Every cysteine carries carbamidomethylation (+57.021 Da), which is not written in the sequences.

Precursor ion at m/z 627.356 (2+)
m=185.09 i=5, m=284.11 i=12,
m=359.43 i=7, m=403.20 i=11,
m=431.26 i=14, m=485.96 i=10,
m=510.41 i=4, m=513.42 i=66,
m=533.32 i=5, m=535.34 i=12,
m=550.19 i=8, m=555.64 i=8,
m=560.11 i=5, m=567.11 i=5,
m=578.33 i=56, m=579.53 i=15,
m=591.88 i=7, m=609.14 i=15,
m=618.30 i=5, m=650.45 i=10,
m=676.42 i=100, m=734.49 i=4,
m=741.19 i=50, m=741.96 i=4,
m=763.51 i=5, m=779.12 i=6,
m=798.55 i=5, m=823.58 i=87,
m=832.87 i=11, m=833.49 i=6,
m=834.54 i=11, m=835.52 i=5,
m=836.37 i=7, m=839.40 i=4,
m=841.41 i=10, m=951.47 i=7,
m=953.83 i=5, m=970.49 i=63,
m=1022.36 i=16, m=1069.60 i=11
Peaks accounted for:
y5	513.42
y6 +Y	676.42
y7 +F	823.58
y8 +F	970.49
y8^2	485.96
y9 +V	1069.60
y9^2	535.34
y10^2 +L	591.88
b2 +AL	185.09
b3 +V	284.11
b4 +F	431.26
b5 +F	578.33
b6 +Y	741.19
b8 +PL	951.47
b9 +A	1022.36
a4	403.20
precursor-H2O^2	618.30
Peptide call: ALVFFYPLAGR
Confidence in the match: very high, 99%
Runners-up: none
PTMs: none
Elemental formula: C63H92N14O13
Calculated monoisotopic mass: 1252.6968 Da
Matched intensity: 76%
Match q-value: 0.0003

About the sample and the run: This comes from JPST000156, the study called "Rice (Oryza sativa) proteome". Species sampled: Oryza sativa. Sample conditions: material: undifferentiated cultured cells; extract: tryptic digest. The proteins were cleaved with trypsin. Mass spectrometer used: LTQ Orbitrap. Expect fragment mass errors of up to 0.5 m/z.